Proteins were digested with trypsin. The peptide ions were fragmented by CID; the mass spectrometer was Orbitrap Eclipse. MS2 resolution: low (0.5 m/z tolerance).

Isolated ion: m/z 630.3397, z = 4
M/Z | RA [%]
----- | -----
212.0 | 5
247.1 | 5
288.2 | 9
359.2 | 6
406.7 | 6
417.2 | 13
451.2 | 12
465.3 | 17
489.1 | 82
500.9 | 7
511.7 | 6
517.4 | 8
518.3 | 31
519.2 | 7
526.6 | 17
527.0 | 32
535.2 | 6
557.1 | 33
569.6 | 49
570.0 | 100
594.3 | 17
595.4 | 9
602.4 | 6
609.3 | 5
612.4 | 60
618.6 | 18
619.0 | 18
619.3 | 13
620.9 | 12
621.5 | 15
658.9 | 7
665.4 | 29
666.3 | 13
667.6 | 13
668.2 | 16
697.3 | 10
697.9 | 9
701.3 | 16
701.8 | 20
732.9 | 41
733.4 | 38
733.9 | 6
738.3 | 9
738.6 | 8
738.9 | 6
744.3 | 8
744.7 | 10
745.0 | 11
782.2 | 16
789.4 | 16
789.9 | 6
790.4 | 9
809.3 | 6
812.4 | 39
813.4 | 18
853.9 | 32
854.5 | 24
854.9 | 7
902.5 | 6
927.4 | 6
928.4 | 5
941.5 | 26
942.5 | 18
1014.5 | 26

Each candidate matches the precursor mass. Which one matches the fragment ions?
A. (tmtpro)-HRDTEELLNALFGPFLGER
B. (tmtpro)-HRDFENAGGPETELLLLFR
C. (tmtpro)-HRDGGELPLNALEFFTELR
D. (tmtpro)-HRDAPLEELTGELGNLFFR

C, namely (tmtpro)-HRDGGELPLNALEFFTELR. Count the b and y ions that match: 6 for A, 2 for B, 22 for C and 6 for D.

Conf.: 99%
Marked peaks: y2 288.2; y3 417.2; y4 518.3; y5 665.4; y6 812.4; y6++ 406.7; y7 941.5; b7++ 535.2; b10++ 697.3; b11++ 732.9; b11+++ 489.1; b12++ 789.4; b12+++ 527.0; b13++ 853.9; b13+++ 570.0; b14++ 927.4; b14+++ 619.0; b17+++ 744.7; b5-H2O 809.3; y13++ or b18+++ 782.2; y4 iso1 519.2; y5 iso1 666.3; y6 iso1 813.4; y7 iso1 942.5